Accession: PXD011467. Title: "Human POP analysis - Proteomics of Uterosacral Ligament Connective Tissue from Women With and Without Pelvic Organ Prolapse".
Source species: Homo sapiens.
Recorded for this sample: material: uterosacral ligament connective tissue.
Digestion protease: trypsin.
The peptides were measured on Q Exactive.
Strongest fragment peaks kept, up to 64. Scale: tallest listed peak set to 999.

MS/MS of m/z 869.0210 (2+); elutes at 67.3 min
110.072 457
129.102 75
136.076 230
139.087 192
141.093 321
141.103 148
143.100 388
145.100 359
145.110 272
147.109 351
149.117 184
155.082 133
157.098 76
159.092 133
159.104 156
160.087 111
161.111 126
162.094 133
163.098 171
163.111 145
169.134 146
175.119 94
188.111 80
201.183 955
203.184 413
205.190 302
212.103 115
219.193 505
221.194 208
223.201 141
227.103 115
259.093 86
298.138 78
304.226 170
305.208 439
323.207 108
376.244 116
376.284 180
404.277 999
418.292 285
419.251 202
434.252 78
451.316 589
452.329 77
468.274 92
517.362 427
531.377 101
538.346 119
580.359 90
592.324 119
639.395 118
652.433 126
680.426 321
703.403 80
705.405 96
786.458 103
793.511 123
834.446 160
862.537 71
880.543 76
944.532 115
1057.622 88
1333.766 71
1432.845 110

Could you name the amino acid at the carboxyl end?
Lysine, i.e. K.

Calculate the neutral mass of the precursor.
Result 1736.027 Da; calc: (m/z − 1.00728) × 2.

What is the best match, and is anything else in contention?
(itraq8)-VLYLSAFTSK(itraq8)
How sure: high

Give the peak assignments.
imm(Y) 136.076, a1 376.284, b1 404.277, y1 451.316, b2 517.362, y2 538.346, y3 639.395, a3 652.433, b3 680.426, y4 786.458, b4 793.511, b5-H2O 862.537, b5 880.543, y6 944.532, y7 1057.622, y9 1333.766

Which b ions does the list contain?
b1, b2, b3, b4 and b5.

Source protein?
Thy-1 membrane glycoprotein (THY1, P04216), residues 88 to 97.

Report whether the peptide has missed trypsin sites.
Count: 0.